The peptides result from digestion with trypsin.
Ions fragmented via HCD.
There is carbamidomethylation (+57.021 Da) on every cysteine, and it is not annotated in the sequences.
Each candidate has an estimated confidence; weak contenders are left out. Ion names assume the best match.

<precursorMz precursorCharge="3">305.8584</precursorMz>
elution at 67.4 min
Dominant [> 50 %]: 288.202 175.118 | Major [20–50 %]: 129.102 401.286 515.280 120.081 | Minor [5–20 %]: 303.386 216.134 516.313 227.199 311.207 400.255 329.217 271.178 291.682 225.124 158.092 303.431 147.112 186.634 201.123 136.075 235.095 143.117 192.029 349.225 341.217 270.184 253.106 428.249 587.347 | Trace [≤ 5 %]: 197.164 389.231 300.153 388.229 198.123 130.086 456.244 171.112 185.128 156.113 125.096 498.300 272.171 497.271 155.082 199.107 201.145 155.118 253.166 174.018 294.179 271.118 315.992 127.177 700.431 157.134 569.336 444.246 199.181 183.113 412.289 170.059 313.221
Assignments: 157.13 = internal LA-CO, 158.09 = y1-NH3, 175.12 = y1, 185.13 = internal LA, 198.12 = b2-H2O, 199.11 = b2-NH3, 201.15 = y3(2+), 216.13 = b2, 271.18 = y2-NH3, 288.20 = y2, 294.18 = y5(2+), 300.15 = internal LAD, 311.21 = b3-H2O, 313.22 = internal KLA, 329.22 = b3, 400.26 = b4, 401.29 = y3, 428.25 = internal KLAD, 497.27 = b5-H2O, 498.30 = y4-H2O, 515.28 = b5, 516.31 = y4, 569.34 = y5-H2O, 587.35 = y5, 700.43 = y6
Proposed peptide: SKLADLLR (prob. 0.98)
PTMs: none; Elemental formula: C40H74N12O12; Monoisotopic mass: 914.5549 Da; Precursor error: -1.7 ppm; Explained intensity: 57%; Stretches of unproven order: S1-K2